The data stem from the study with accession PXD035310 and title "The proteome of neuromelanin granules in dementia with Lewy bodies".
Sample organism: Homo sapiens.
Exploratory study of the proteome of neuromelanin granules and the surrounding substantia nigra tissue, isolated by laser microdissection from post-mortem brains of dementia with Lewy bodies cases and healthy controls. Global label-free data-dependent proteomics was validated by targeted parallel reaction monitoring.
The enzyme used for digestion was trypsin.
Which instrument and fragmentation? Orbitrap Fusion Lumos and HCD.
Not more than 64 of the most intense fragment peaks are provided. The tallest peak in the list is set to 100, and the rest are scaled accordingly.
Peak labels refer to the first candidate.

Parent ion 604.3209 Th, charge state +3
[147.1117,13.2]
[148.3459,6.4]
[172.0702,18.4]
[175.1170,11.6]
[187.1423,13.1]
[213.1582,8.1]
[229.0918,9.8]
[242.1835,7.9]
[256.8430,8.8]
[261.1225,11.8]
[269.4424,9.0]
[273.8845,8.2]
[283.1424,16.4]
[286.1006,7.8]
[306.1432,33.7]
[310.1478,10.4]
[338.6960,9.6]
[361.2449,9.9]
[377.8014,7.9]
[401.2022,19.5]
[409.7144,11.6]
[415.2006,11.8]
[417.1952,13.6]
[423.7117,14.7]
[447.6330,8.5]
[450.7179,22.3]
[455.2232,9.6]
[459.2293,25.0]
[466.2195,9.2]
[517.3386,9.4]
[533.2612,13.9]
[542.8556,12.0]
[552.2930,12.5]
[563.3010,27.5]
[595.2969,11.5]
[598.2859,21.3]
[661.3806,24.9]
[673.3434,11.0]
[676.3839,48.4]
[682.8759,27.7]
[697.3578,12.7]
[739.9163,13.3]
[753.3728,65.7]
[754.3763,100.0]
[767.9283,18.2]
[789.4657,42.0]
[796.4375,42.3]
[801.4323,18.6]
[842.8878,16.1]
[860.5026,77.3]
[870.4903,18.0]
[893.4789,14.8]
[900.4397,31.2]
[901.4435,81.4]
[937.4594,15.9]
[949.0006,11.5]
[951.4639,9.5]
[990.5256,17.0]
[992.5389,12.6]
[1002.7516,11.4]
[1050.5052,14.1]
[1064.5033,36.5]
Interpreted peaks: 147.1117 -> y1; 361.2449 -> y3; 563.3010 -> y5; 676.3839 -> y6; 338.6960 -> y6 2+; 789.4657 -> y7; 860.5026 -> y8; 172.0702 -> b1; 229.0918 -> b2; 417.1952 -> int SDLT
Suggested sequence: [+57.0215]-NGGLGHMNIALLSDLTK, very low; alternatively NGGLGH[+57.0215]MNIALLSDLTK, very low; alternatively NGGLGHM[+57.0215]NIALLSDLTK, very low